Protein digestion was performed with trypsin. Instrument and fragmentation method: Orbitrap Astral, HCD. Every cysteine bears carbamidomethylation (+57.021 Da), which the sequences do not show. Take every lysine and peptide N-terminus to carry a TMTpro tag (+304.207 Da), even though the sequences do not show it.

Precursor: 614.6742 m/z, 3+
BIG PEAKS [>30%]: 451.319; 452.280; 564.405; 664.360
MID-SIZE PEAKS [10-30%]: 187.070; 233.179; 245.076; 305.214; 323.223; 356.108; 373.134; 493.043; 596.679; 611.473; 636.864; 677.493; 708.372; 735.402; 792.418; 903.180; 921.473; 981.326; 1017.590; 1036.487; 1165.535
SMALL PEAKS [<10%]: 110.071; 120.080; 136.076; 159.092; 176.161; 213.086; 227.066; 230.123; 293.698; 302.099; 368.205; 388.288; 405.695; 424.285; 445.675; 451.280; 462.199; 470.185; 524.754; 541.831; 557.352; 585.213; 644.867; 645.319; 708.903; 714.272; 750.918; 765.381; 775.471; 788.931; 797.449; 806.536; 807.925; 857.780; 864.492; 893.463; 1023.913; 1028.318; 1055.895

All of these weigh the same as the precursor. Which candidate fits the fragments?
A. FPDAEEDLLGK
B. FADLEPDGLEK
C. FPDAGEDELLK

Candidate C: FPDAGEDELLK.

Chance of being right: 99%
Fragment matches: 120.080: F immonium, 187.070: internal DA, 213.086: internal PD, 227.066: internal ED-H2O, 245.076: internal ED, 302.099: internal GED, 305.214: tag ion, 373.134: internal DAGE, 424.285: a1, 451.319: y1, 452.280: b1, 470.185: internal PDAGE, 564.405: y2, 585.213: internal PDAGED, 664.360: b3, 677.493: y3, 735.402: b4, 792.418: b5, 806.536: y4, 921.473: b6, 1036.487: b7, 1165.535: b8